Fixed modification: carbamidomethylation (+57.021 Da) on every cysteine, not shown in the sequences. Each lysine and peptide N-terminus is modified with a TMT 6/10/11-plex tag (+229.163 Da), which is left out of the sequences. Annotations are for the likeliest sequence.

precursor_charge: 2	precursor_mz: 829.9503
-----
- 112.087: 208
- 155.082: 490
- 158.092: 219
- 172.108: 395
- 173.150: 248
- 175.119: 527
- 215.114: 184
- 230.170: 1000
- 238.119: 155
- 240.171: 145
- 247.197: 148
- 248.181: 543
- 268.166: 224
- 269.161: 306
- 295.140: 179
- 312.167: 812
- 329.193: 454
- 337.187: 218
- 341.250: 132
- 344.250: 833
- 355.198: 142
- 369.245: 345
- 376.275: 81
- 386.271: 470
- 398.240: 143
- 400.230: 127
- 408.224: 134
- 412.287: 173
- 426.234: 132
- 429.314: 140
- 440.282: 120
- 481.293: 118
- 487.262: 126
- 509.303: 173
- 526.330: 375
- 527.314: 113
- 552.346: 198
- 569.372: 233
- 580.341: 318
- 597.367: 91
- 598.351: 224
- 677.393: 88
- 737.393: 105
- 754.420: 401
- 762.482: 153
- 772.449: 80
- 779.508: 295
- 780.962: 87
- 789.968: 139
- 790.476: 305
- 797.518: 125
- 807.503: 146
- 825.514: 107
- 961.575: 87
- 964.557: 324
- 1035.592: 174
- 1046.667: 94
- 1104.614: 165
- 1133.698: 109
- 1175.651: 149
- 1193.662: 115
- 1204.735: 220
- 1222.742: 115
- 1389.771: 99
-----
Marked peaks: 230.170 = intact tag, 312.167 = y3-NH3, 175.119 = y1, 386.271 = b1, 329.193 = y3, 754.420 = y8, 526.330 = b3-H3PO4, 964.557 = y10, 268.166 = int. LPG, 158.092 = y1-NH3, 112.087 = imm. R-NH3, 215.114 = y2-NH3, 1035.592 = y11, 1104.614 = y12-H3PO4, 1175.651 = y13-H3PO4, 807.503 = b6-H3PO4, 355.198 = int. PGLS, 429.314 = a2, 426.234 = int. PGLSA, 400.230 = y4, 487.262 = y5, 440.282 = b2-NH3, 481.293 = b8-H3PO4^2, 737.393 = y8-NH3, 597.367 = b4-H3PO4, 780.962 = p-H3PO4^2, 961.575 = b8-H3PO4
Assignment: RAS(+79.97)APLPGLSAPGR (prob. 99%)
Monoisotopic mass: 1657.8868 Da; Error: -0.5 ppm; Cleavages seen: 8 of 13; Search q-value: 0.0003; Protein: Heat shock protein beta-6 (HSPB6, O14558); Measured neutral mass: 1657.886 Da; Residues whose order the peaks leave open: A2-S3, P5-L6, P7-L9, P12-G13

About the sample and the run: The analysed material came from Homo sapiens. Conditions of this sample: strain: SGBS; material: preadipocyte cells; extract: TiO2-enriched phosphopeptides; multiplexed conditions: control and GPR146 knockdown, 3 replicates each. The digestion used trypsin. Spectra were acquired by HCD fragmentation; the instrument was Orbitrap Fusion Lumos.